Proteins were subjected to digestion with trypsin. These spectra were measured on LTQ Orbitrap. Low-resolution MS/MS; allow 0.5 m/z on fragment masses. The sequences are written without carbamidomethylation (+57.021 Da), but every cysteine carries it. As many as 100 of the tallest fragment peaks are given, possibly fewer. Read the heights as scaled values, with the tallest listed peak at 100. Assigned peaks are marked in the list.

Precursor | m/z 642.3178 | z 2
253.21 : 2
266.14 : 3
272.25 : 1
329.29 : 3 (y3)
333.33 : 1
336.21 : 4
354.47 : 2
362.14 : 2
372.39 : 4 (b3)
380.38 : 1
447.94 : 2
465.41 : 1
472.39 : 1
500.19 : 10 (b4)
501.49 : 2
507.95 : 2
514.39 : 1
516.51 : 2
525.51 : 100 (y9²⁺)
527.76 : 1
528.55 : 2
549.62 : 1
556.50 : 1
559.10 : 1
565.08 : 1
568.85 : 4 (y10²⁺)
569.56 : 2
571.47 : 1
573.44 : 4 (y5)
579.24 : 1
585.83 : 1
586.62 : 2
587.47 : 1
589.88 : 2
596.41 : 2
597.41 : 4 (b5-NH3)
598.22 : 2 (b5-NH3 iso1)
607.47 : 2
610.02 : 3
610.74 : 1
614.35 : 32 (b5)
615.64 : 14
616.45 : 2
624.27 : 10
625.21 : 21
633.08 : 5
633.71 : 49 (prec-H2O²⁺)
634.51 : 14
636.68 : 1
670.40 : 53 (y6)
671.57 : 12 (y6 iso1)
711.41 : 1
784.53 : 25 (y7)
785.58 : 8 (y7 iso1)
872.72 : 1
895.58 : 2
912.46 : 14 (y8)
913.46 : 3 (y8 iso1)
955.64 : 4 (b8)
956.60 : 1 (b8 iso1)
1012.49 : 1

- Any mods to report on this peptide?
  No modification to report.

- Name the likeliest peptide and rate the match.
  FSHQNPPFGPR
Match probability: 0.99
Close rivals: nothing close

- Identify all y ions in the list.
  y3, y5, y6, y7, y8, y9 and y10.

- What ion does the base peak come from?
  The peak at m/z 525.51 is the ion y9²⁺, which here means the last 9 residues (HQNPPFGPR), charge 2+.

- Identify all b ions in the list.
  b3, b4, b5 and b8.